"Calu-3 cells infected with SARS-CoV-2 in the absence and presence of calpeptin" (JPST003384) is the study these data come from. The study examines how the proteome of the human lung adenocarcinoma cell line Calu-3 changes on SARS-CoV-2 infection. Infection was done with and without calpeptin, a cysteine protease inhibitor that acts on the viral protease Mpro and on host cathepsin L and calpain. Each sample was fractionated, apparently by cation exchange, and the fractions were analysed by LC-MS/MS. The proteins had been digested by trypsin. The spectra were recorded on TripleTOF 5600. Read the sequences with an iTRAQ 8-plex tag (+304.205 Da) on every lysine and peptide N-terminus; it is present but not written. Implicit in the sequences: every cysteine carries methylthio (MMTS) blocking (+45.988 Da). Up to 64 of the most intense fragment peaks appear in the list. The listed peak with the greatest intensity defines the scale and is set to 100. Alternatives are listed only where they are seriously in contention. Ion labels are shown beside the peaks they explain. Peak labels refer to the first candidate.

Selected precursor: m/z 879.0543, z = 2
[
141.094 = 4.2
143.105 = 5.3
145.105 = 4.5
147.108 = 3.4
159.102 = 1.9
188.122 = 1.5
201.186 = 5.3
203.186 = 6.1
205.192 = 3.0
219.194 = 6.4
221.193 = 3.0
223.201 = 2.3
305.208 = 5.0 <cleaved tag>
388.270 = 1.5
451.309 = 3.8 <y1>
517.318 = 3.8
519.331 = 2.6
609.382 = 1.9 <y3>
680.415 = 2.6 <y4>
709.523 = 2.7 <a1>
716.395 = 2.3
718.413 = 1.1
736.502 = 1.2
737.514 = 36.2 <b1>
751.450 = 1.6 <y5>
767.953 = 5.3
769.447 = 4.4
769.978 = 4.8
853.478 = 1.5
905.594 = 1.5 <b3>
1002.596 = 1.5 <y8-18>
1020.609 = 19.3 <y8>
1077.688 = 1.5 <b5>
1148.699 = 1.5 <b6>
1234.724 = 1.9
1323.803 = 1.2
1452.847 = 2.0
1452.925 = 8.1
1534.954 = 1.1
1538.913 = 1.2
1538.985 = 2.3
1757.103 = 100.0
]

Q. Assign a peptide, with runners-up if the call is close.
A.
- KPATAAGTK | high, 99%

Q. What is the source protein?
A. Histone H1.3 (H1-3, P16402), residues 161 to 169.

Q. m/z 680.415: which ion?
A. Assignment for m/z 680.415: y4, i.e. the last 4 residues (AGTK), charge 1+.